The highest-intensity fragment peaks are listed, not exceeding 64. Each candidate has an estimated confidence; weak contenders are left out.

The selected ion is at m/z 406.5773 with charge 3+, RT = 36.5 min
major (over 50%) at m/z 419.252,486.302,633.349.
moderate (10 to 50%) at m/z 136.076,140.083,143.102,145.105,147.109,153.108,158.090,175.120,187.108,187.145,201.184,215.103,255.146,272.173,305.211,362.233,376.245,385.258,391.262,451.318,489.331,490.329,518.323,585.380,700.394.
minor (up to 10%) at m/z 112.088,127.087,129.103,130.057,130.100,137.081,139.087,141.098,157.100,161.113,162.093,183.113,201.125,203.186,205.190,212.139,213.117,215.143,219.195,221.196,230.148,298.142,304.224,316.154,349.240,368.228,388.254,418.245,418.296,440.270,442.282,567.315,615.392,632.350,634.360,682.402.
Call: [+304.2054]-GGVDVTLPR
Match confidence: 0.99
Alternative assignments: none close
Mods: an iTRAQ 8-plex tag on the N-terminus
Intensity explained: 62%
Backbone bonds with an ion: 8 of 8
Measured neutral mass: 1216.710 Da
Order not shown by the fragments: none
Peak labels: 486.302 [y4], 419.252 [b2], 633.349 [b4], 255.146 [y2-NH3], 362.233 [b1], 272.173 [y2], 187.108 [int VD-CO], 175.120 [y1], 518.323 [b3], 490.329 [a3], 385.258 [y3], 158.090 [y1-NH3], 585.380 [y5], 700.394 [y6], 391.262 [a2], 305.211 [intact tag], 215.103 [int VD], 183.113 [int VT-H2O], 682.402 [y6-H2O], 201.125 [int VT], 368.228 [y3-NH3]

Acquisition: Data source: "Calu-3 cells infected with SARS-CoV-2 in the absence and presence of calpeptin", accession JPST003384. Material from Homo sapiens was analysed. Recorded for this sample: strain: Calu-3; material: cells. enzyme=trypsin. Instrument = TripleTOF 5600.